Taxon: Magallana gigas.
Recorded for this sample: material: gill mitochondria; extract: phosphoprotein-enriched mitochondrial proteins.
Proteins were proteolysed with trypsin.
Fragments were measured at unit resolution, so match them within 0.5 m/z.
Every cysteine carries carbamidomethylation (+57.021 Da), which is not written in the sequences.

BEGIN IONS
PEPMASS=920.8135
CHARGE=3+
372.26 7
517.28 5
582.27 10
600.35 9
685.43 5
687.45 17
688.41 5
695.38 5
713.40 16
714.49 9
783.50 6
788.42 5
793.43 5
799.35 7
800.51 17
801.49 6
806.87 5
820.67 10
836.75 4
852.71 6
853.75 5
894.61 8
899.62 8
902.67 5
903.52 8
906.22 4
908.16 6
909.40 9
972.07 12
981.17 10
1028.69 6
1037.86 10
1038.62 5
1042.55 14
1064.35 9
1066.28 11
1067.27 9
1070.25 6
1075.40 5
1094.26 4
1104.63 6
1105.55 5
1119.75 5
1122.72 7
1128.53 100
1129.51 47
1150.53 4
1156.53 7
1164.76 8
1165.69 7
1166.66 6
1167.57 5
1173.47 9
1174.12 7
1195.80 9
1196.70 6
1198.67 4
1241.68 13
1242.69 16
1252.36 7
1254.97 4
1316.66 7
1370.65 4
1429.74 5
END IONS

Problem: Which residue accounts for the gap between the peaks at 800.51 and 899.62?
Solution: It works out to 99.11, which fits valine (V) (residue mass 99.07).

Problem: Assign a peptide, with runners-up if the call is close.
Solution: EQLGFYDRLPNLTGEQVLGLNLDR
Confidence: high, 99%

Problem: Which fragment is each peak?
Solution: 517.28 y4; 687.45 y6; 688.41 y6 isotope; 783.50 y7-NH3; 800.51 y7; 801.49 y7 isotope; 899.62 y8; 972.07 b17-H2O(2+); 981.17 b17(2+); 1037.86 b18(2+); 1066.28 b19(2+); 1104.63 b9-H2O; 1195.80 y21(2+); 1252.36 y22(2+)

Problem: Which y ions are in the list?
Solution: y4, y6, y7, y8, y21 and y22.

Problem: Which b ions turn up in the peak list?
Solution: b17, b18 and b19.

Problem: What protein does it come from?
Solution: Small ribosomal subunit protein bS16m (A0A8W8HKU5), residues 53 to 76 (not unique: other genes encoding it, 2).